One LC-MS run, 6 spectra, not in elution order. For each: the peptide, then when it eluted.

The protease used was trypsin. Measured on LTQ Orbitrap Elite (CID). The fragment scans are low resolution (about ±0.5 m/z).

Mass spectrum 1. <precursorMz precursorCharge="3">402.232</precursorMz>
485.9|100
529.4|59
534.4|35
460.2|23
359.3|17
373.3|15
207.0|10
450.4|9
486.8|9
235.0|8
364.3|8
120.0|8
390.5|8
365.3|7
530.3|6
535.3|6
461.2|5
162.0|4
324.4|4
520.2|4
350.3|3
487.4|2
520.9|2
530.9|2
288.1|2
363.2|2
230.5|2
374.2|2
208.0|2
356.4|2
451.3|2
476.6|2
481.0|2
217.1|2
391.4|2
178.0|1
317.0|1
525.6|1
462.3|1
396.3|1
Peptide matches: {"FSAK(ac)RLPSTR": 0.99}
Peak annotations:
- 363.2: y_3
- 460.2: y_4
- 450.4: y_7++
- 485.9: y_8++
- 529.4: y_9++
- 235.0: b_2
- 373.3: b_6++
- 288.1: b_3-H2O
- 364.3: b_6-H2O++
- 207.0: a_2
- 461.2: y_4 M+1
Recorded at 32.2 min

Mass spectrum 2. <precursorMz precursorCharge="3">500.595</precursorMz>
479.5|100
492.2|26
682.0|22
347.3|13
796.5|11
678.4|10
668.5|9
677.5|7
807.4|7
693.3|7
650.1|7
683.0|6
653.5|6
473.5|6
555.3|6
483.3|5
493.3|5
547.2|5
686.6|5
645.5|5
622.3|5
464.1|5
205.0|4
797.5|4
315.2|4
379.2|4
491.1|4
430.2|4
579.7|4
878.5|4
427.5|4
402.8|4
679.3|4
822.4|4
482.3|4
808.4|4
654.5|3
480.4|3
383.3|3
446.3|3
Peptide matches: {"HGLALWEAKM(ox)AEK": 0.99}
Peak annotations:
- 622.3: y_5
- 693.3: y_6
- 822.4: y_7
- 653.5: y_11++
- 682.0: y_12++
- 379.2: b_4
- 492.2: b_5
- 678.4: b_6
- 807.4: b_7
- 878.5: b_8
- 668.5: b_12-H2O++
- 347.3: y_3 or y_6++
- 493.3: b_5 M+1
- 679.3: b_6 M+1
- 808.4: b_7 M+1
Recorded at 37.0 min

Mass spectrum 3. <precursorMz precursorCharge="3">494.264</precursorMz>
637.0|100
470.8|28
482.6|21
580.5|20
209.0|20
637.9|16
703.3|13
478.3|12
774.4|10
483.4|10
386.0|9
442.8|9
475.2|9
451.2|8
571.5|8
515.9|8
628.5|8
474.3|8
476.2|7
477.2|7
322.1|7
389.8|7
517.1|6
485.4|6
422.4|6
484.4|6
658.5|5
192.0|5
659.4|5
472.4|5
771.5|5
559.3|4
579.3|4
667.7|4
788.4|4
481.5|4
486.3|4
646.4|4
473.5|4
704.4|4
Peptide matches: {"AHIEKQAGELQEK": 0.99}
Peak annotations:
- 646.4: y_5
- 703.3: y_6
- 774.4: y_7
- 515.9: y_9++
- 580.5: y_10++
- 637.0: y_11++
- 470.8: y_12+++
- 209.0: b_2
- 322.1: b_3
- 451.2: b_4
- 579.3: b_5
- 389.8: b_7++
- 482.6: b_9++
- 442.8: y_8-H2O++
- 571.5: y_10-H2O++
- 704.4: y_6 M+1
Recorded at 17.5 min

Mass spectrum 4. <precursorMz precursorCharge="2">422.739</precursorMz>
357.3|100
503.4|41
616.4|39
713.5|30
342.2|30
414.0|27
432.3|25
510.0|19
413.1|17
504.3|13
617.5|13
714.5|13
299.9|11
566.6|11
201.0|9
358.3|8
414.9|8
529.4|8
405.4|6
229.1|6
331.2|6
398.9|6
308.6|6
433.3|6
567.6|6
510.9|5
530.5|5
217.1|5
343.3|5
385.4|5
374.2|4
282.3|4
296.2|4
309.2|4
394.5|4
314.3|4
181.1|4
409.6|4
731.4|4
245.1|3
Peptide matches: {"MPIATVGR": 0.99}
Peak annotations:
- 331.2: y_3
- 432.3: y_4
- 503.4: y_5
- 616.4: y_6
- 713.5: y_7
- 357.3: y_7++
- 229.1: b_2
- 342.2: b_3
- 299.9: y_6-H2O++
- 201.0: a_2
- 414.0: precursor-H2O++
- 433.3: y_4 M+1
- 504.3: y_5 M+1
- 617.5: y_6 M+1
- 714.5: y_7 M+1
Recorded at 28.7 min

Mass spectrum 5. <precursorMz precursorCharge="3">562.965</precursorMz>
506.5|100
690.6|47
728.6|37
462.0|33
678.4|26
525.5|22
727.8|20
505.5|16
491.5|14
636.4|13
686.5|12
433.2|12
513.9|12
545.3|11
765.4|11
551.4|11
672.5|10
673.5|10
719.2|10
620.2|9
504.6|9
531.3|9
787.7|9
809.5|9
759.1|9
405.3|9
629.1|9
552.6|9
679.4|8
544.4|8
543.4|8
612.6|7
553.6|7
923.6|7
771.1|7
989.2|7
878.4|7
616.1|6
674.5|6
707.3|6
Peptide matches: {"LGHGVWDLMFERVK": 0.99}
Peak annotations:
- 531.3: y_4
- 678.4: y_5
- 809.5: y_6
- 405.3: y_6++
- 462.0: y_7++
- 612.6: y_9++
- 690.6: y_11++
- 759.1: y_12++
- 506.5: y_12+++
- 787.7: y_13++
- 525.5: y_13+++
- 765.4: b_7
- 878.4: b_8
- 505.5: b_9++
- 771.1: b_13++
- 679.4: y_5 M+1
Recorded at 73.0 min

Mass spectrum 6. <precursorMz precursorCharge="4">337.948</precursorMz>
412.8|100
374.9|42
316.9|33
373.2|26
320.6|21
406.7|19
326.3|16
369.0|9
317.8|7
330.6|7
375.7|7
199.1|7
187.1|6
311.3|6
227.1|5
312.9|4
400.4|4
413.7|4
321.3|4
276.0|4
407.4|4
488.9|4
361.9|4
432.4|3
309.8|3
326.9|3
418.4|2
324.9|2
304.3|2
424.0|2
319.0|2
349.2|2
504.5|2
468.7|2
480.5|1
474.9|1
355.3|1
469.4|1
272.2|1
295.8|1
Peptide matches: {"LLDAHKGQLPTR": 0.99}
Peak annotations:
- 373.2: y_3
- 374.9: y_10+++
- 412.8: y_11+++
- 227.1: b_2
- 326.3: b_9+++
- 369.0: y_10-H2O+++
- 406.7: y_11-H2O+++
- 199.1: a_2
Recorded at 26.6 min